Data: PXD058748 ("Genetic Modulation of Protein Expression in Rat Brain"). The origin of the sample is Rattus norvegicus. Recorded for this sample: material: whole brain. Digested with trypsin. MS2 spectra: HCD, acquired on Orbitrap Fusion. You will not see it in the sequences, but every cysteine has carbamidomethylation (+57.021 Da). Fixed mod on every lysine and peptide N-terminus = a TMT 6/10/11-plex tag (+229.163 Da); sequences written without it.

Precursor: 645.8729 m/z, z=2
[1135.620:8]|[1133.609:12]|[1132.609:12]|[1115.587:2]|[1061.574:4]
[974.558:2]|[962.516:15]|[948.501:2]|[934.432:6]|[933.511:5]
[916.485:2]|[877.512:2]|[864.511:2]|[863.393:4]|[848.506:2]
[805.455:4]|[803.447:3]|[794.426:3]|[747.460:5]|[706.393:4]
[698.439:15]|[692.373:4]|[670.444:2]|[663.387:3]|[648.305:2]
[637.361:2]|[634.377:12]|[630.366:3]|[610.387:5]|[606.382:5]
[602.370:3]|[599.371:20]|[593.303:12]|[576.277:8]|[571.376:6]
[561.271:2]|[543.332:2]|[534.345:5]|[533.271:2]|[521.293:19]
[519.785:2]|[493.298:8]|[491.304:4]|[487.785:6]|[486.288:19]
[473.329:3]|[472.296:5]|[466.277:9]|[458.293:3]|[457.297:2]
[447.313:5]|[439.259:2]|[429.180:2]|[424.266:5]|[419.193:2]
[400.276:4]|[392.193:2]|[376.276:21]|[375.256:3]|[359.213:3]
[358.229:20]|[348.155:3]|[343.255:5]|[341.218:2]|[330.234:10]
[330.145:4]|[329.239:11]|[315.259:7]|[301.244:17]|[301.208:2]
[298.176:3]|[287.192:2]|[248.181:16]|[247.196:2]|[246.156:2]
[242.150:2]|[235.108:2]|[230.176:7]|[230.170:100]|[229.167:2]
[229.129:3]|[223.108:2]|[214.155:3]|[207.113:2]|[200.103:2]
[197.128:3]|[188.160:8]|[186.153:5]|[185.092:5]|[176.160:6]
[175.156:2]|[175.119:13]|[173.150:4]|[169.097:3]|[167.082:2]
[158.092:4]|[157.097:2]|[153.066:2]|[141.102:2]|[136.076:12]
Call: QQLVPSYAR
Reliability: 99%
Modified residues: only the fixed ones | Molecular formula: C55[13C]4H96N15[15N]O16 | Theoretical neutral mass: 1289.7295 Da | Mass error: +1.4 ppm | Share of listed intensity explained: 44% | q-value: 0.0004 | Neutral mass: 1289.731 Da | Residues the ladder does not order: P5-Y7
Ions assigned: 136.08 immonium Y, 158.09 y(1)-NH3, 175.12 y(1), 229.13 y(2)-NH3, 230.17 intact tag, 246.16 y(2), 330.15 int(PSY-H2O), 330.23 a(1), 341.22 int(QLV), 348.16 int(PSY), 358.23 b(1), 392.19 y(3)-NH3, 419.19 int(PSYA), 458.29 a(2), 486.29 b(2), 571.38 a(3), 576.28 y(5)-NH3, 593.30 y(5), 599.37 b(3), 637.36 prec-NH3 2+, 670.44 a(4), 692.37 y(6), 698.44 b(4), 805.46 y(7), 864.51 b(6)-H2O, 916.49 y(8)-NH3, 933.51 y(8)